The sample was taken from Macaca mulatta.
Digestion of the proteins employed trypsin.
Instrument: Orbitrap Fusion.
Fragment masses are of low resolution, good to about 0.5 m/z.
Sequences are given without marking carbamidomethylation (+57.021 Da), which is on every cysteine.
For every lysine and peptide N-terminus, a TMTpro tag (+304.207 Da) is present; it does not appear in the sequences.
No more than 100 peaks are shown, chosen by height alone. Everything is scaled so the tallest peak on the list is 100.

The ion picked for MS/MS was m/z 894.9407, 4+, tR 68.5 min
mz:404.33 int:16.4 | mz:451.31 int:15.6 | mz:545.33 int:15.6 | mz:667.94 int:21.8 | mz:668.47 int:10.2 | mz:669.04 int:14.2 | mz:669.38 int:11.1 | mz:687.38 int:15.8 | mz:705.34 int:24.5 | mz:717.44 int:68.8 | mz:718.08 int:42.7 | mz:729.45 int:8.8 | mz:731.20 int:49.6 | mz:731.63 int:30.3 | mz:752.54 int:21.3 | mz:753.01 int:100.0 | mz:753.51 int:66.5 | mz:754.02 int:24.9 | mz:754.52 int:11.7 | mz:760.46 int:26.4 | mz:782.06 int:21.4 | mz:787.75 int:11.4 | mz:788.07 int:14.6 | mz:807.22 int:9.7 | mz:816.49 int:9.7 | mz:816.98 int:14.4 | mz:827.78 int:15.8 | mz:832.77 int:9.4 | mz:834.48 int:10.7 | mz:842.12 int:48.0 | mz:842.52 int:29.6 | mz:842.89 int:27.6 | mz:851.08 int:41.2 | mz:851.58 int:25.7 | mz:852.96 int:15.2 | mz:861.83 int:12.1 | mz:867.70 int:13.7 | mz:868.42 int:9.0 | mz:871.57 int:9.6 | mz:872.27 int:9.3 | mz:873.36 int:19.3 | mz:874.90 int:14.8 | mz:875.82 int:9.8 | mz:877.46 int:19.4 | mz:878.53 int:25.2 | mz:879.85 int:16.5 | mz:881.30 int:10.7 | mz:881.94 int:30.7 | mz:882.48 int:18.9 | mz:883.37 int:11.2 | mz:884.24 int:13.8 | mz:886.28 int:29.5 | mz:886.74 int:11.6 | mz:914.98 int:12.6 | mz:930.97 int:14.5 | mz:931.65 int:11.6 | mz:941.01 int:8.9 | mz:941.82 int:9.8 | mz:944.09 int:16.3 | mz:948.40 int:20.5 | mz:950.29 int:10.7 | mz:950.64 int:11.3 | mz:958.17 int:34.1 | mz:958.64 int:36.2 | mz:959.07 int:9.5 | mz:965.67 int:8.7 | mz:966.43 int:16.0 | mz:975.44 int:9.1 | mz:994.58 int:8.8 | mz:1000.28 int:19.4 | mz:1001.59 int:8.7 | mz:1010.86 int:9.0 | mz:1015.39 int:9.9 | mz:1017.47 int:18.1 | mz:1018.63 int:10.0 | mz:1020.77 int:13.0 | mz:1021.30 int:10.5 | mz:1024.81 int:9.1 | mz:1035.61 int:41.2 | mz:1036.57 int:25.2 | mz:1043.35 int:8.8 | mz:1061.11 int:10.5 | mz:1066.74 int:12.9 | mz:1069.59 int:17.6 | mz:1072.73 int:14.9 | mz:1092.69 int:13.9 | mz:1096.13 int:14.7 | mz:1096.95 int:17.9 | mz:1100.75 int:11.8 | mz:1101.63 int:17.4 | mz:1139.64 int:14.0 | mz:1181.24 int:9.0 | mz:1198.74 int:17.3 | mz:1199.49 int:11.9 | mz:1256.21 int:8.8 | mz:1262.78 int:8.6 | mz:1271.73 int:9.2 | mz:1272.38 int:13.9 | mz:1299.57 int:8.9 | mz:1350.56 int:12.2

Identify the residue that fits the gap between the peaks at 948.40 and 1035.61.
With a residue mass of 87.03, serine (S) matches the gap of 87.21.

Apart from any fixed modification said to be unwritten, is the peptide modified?
No, there is none to report.

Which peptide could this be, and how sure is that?
KGPCPSVVAPVCGSDASTYSNECELQR
Reliability: near certain, 99%

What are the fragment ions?
- b(9)++, 753.01
- b(8)++, 717.44
- b(11)++, 851.08
- y(8), 1035.61
- y(8) 13C, 1036.57
- y(5), 705.34
- y(7), 948.40
- y(4), 545.33
- y(19)++, 1072.73
- b(16)++, 1096.13
- b(17)++, 1139.64
- y(6), 834.48
- b(19)++, 1271.73
- y(10), 1299.57

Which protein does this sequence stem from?
Agrin (AGRN, A0A1D5QLN8), residues 198 to 224.

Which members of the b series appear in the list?
b8, b9, b11, b16, b17 and b19.